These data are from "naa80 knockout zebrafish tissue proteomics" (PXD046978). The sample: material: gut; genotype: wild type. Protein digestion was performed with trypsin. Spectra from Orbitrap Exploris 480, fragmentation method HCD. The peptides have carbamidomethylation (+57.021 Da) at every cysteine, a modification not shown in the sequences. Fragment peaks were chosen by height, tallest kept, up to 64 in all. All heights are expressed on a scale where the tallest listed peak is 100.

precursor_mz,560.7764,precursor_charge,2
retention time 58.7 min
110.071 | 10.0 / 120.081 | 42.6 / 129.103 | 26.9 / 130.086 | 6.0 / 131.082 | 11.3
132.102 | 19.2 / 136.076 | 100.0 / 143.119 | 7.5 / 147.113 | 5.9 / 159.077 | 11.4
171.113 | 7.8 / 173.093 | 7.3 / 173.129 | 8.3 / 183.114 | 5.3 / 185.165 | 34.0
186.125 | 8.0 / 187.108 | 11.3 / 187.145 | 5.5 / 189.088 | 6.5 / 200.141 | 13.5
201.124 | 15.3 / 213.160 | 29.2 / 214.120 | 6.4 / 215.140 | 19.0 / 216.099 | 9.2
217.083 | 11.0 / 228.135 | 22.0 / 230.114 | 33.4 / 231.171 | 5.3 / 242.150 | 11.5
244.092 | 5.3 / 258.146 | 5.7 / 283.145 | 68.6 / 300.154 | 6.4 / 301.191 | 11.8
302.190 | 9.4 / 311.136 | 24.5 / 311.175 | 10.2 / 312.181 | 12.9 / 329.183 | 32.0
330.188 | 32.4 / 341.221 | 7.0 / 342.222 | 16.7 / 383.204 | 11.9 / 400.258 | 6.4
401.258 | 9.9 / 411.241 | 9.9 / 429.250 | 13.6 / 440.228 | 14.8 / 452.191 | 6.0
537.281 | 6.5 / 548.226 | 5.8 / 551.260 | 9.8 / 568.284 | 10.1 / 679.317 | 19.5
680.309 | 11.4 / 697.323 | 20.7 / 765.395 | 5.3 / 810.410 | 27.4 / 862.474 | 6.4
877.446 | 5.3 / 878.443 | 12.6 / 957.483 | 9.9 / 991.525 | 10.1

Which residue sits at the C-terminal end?
Leucine or isoleucine, i.e. L/I.

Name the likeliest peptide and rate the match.
1. YFIEQGHNI (0.99)

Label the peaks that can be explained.
Imm-H at 110.071, Imm-F at 120.081, y1 at 132.102, Imm-Y at 136.076, y2-H2O at 228.135, a2 at 283.145, b2 at 311.136, y3 at 383.204, y4 at 440.228, internal EQGH at 452.191, y5-NH3 at 551.260, y5 at 568.284, y6-H2O at 679.317, y6-NH3 at 680.309, y6 at 697.323, y7 at 810.410, y8 at 957.483

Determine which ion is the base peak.
m/z 136.076, ion Imm-Y, the immonium ion of tyrosine.

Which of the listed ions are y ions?
y1, y3, y4, y5, y6, y7 and y8.

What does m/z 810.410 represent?
The ion y7 gives the peak at m/z 810.410; it corresponds to the last 7 residues (IEQGHNI), charge 1+.

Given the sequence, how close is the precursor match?
Compared with the calculated m/z (560.7747), the error amounts to +3.0 ppm.